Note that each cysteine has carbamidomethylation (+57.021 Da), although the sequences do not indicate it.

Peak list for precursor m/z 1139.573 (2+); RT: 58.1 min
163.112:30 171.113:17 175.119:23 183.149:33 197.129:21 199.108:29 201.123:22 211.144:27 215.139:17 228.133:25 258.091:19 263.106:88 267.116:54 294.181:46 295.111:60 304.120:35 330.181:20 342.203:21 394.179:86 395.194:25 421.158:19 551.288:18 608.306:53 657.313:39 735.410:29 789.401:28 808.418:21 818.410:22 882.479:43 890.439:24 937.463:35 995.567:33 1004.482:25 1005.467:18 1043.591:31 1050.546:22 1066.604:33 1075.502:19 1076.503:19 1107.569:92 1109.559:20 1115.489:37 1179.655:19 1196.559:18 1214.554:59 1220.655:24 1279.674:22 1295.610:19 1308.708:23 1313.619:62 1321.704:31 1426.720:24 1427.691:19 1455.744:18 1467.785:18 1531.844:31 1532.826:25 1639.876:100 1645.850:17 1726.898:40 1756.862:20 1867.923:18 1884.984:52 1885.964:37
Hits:
  M[Oxidation]FVGTSPSFELALFTTCLLK	fairly confident
Modifications: oxidation on M1; Calculated monoisotopic mass: 2277.1425 Da; Matched intensity: 29%; Backbone bonds with an ion: 9 of 19; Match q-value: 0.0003; Order taken from the database: M1-F2, G4-T5, P7-F9, E10-L11, T15-K20
Peak labels:
163.112 30 unknown
171.113 17 unknown
175.119 23 unknown
183.149 33 unknown
197.129 21 unknown
199.108 29 unknown
201.123 22 unknown
211.144 27 unknown
215.139 17 unknown
228.133 25 unknown
258.091 19 unknown
263.106 88 unknown
267.116 54 a2
294.181 46 unknown
295.111 60 b2
304.120 35 unknown
330.181 20 b3-CH4SO
342.203 21 unknown
394.179 86 b3
395.194 25 unknown
421.158 19 unknown
551.288 18 unknown
608.306 53 unknown
657.313 39 unknown
735.410 29 y6
789.401 28 unknown
808.418 21 unknown
818.410 22 unknown
882.479 43 y7
890.439 24 unknown
937.463 35 unknown
995.567 33 y8
1004.482 25 unknown
1005.467 18 unknown
1043.591 31 unknown
1050.546 22 unknown
1066.604 33 y9
1075.502 19 unknown
1076.503 19 unknown
1107.569 92 unknown
1109.559 20 unknown
1115.489 37 unknown
1179.655 19 unknown
1196.559 18 unknown
1214.554 59 unknown
1220.655 24 unknown
1279.674 22 unknown
1295.610 19 unknown
1308.708 23 y11
1313.619 62 unknown
1321.704 31 unknown
1426.720 24 unknown
1427.691 19 unknown
1455.744 18 unknown
1467.785 18 unknown
1531.844 31 unknown
1532.826 25 unknown
1639.876 100 y14
1645.850 17 unknown
1726.898 40 y15
1756.862 20 unknown
1867.923 18 y17-NH3
1884.984 52 y17
1885.964 37 unknown

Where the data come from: The sample is from Pocillopora acuta. The sample: material: whole larvae (pool of 10); time: stage 4 settler. The peptides result from digestion with trypsin. The mass spectrometer used was Q Exactive HF, with HCD as the fragmentation method.